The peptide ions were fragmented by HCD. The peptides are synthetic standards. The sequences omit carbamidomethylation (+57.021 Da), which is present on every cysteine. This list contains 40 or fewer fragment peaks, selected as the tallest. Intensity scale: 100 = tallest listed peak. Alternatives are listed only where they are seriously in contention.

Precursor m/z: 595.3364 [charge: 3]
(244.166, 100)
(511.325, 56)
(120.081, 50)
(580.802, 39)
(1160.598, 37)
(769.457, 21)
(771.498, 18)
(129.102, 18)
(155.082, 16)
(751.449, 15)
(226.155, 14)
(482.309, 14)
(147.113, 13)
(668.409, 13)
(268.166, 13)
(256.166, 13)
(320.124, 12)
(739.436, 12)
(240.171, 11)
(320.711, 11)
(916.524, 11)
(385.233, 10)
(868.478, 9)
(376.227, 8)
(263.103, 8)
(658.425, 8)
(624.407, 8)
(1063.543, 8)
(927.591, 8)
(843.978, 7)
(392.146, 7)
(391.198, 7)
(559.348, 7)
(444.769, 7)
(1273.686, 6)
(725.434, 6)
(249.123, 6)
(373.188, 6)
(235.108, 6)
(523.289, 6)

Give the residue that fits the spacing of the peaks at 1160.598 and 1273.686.
The match is leucine or isoleucine (L/I): gap 113.088, residue mass 113.084.

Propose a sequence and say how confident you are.
PSLRTLTFEDIPGIPK (prob. 0.99)

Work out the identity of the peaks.
147.113 y1; 244.166 y2; 511.325 y5; 256.166 y5²⁺; 624.407 y6; 739.436 y7; 868.478 y8; 843.978 y15²⁺; 668.409 b6; 769.457 b7; 385.233 b7²⁺; 916.524 b8; 523.289 b9²⁺; 1160.598 b10; 580.802 b10²⁺; 1273.686 b11; 129.102 y1-H2O; 226.155 y2-H2O; 751.449 b7-H2O; 376.227 b7-H2O²⁺; 155.082 internal PG; 249.123 internal TF; 268.166 internal IPG; 392.146 internal FED; 120.081 F immonium

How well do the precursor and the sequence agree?
That is an error of -0.3 ppm, since the calculated m/z is 595.3366.

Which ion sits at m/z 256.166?
At m/z 256.166 the ion is y5²⁺, which denotes the last 5 residues (PGIPK), charge 2+.